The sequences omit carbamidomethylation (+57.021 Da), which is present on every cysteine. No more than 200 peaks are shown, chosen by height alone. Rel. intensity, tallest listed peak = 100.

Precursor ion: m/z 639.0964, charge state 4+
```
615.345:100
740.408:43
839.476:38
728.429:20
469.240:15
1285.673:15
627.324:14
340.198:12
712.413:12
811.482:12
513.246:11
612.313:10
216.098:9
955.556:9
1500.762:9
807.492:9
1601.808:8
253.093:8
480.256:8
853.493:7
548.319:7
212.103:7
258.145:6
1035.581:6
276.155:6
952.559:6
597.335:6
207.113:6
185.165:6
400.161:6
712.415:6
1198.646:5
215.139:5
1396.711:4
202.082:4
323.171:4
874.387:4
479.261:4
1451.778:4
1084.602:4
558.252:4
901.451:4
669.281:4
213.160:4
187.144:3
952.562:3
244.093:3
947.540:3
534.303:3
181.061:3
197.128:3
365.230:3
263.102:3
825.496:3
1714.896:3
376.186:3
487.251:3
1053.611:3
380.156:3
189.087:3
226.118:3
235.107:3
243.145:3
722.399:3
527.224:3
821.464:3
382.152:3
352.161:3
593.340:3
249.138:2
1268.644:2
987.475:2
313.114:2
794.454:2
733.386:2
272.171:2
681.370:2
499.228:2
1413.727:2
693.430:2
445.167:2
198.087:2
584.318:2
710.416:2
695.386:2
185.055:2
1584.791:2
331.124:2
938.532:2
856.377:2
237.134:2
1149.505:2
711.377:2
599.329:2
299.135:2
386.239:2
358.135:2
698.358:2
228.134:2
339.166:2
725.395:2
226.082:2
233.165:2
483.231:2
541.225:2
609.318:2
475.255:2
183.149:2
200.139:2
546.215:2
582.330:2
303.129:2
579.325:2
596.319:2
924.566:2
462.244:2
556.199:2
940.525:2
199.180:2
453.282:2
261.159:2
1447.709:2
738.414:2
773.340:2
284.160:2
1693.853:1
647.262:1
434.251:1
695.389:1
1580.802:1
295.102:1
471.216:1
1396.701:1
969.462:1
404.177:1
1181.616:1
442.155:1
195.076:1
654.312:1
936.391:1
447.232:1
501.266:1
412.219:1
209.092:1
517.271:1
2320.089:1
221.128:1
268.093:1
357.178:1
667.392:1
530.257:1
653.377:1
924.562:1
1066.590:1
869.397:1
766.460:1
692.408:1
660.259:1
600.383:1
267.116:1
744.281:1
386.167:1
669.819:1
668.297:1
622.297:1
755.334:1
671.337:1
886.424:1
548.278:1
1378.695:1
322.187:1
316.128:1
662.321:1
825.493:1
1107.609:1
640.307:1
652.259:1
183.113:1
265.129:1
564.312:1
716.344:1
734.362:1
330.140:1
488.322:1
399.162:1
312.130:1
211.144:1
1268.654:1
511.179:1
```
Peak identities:
y2 276.16
y5 615.35
y6 728.43
y8 955.56
y9 1084.60
y10 1198.65
y11 1285.67
y12 1413.73
y13 1500.76
y14 1601.81
y15 1714.90
b3 365.23
b4 480.26
b5 627.32
b6 740.41
b7 839.48
b8 952.56
b9 1053.61
b16^3 609.32
y2-H2O 258.15
y3-H2O 386.24
y4-NH3 501.27
y5-H2O 597.34
y6-H2O 710.42
y8-NH3 938.53
y9-H2O 1066.59
y10-NH3 1181.62
y11-NH3 1268.64
y12-NH3 1396.71
y12-H2O^2 698.36
y14-NH3 1584.79
b2-NH3 211.14
b4-H2O 462.24
b6-H2O 722.40
b7-H2O 821.46
b14-H2O 1580.80
a5 599.33
a6 712.41
a7 811.48
a8 924.57
int(LV-CO) 185.17
int(LT-CO) 187.14
int(TS) 189.09
int(LT-H2O) 197.13
int(SQ-H2O) 198.09
int(NL-CO) 200.14
int(SN) 202.08
int(PN) 212.10
int(LV) 213.16
int(LT) 215.14
int(SQ) 216.10
int(NE-H2O) 226.08
int(NL) 228.13
int(FL-CO) 233.17
int(DF-CO) 235.11
int(VH) 237.13
int(NK) 243.15
int(NE) 244.09
int(HD) 253.09
int(FL) 261.16
int(DF) 263.10
int(SQS) 303.13
int(QSN-H2O) 312.13
int(SNE-H2O) 313.11
int(QSN) 330.14
int(SNE) 331.12
int(ENL-H2O) 339.17
int(PNK) 340.20
int(VHD) 352.16
int(ENL) 357.18
int(NEN) 358.14
int(DFL) 376.19
int(HDF) 400.16
int(TSQS) 404.18
int(SNEN) 445.17
int(LPNK) 453.28
int(PNKE) 469.24
int(NENL) 471.22
int(DFLV) 475.26
int(VHDF) 499.23
int(HDFL) 513.25
Top hit: KVHDFLVLTSQSNENLLPNKEK (confidence 99%)
Protein match: High molecular weight rhoptry protein 2 (RhopH2, C0H571)
Location: 169-190
Precursor neutral mass: 2552.356 Da

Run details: The analysed material came from Plasmodium falciparum 3D7. Co-immunoprecipitation of HA-tagged PfMed31 from P. falciparum 3D7 parasites; bound proteins analysed by LC-MS/MS on a Q Exactive. Sample details: strain: 3D7; genotype: PfMed31 HA-tagged; treatment: bait: PfMed31-HA. Enzymatic digestion was performed using trypsin. These spectra were measured on Q Exactive.